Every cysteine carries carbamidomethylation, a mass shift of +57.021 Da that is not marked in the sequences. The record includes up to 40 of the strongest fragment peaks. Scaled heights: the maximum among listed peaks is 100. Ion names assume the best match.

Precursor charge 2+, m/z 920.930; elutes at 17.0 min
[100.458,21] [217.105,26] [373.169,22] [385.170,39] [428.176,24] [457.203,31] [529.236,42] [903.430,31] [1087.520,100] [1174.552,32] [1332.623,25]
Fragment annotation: 903.430: y(8); 1087.520: y(10); 1174.552: y(11); 1332.623: b(15)
Hits:
- DPPAGASASPSPPLSSCSR [60%]

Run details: The sample material stems from Mus musculus. The sample: strain: NIH3T3; material: cell lysate; extract: biotinylated 20(S)-hydroxycholesterol probe pulldown. The protease used was trypsin. Peptides were fragmented with HCD.